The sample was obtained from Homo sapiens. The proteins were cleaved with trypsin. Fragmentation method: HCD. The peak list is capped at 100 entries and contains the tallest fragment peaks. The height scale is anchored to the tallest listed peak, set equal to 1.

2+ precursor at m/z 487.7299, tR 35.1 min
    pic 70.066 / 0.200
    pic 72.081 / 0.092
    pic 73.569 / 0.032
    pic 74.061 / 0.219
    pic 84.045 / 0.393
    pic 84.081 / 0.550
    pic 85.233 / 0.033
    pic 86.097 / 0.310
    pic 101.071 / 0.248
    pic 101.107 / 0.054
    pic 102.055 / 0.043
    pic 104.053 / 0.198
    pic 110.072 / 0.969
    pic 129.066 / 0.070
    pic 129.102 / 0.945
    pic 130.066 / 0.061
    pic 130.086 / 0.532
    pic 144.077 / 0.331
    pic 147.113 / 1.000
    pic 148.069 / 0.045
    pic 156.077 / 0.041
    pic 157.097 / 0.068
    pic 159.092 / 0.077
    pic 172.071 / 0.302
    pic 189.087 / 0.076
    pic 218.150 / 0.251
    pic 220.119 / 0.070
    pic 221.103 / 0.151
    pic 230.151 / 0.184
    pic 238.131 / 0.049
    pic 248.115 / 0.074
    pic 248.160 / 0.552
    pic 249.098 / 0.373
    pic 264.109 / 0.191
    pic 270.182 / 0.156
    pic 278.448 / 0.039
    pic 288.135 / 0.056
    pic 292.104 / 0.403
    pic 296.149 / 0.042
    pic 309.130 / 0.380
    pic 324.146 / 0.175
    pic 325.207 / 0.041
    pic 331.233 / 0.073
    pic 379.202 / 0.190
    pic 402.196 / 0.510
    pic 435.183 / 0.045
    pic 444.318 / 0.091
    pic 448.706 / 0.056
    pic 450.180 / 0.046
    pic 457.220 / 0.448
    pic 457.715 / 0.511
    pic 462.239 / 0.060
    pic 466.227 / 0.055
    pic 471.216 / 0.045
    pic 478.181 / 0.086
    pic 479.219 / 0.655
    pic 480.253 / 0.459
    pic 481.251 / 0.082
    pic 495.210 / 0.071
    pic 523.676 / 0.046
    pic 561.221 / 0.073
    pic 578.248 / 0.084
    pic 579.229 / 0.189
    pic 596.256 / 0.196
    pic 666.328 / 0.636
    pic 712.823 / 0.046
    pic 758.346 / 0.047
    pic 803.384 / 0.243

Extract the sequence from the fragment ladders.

The precursor is at m/z 487.7299, its charge is 2+, and its neutral mass is 973.445 Da.

The y series goes from the C-terminus, and its starting value is water plus a proton (19.018):
y1 147.113: +128.095 = K
y2 248.160: +101.047 = T
y3 379.202: +131.042 = M
y4 480.253: +101.051 = T
y5 666.328: +186.075 = W
y6 803.384: +137.056 = H
End of the y ladder to MH+: 171.07 = possibly G + N

Start at 1.007 (a proton) and follow the b series from the N-terminus:
b ion 172.071: +171.064 = possibly G + N
b ion 309.130: +137.059 = H
b ion 495.210: +186.080 = W
b ion 596.256: +101.046 = T
Interval from the last b ion to the full peptide (MH+ less H2O): 360.19 = a gap (residues unknown)

From these steps alone: [171.064]HWTMTK.

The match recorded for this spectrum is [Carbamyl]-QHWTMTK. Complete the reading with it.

The gap of 171.064 is [Carbamyl]-Q, calculated 171.064.
Its calculated mass is 973.444 Da, and the precursor gives 973.445.

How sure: high, 99%
Annotated peaks: 147.113 -> y_1, 248.160 -> y_2, 379.202 -> y_3, 480.253 -> y_4, 666.328 -> y_5, 803.384 -> y_6, 402.196 -> y_6^2+, 172.071 -> b_1, 309.130 -> b_2, 495.210 -> b_3, 596.256 -> b_4, 129.102 -> y_1-18, 130.086 -> y_1-17, 230.151 -> y_2-18, 462.239 -> y_4-18, 292.104 -> b_2-17, 478.181 -> b_3-17, 578.248 -> b_4-18, 579.229 -> b_4-17, 144.077 -> a_1, 479.219 -> p-17^2+, 288.135 -> int. WT, 296.149 -> int. HW-28, 324.146 -> int. HW, 74.061 -> immonium T, 84.045 -> immonium Q-17, 84.081 -> immonium K-17, 101.071 -> immonium Q, 101.107 -> immonium K, 104.053 -> immonium M, 110.072 -> immonium H, 159.092 -> immonium W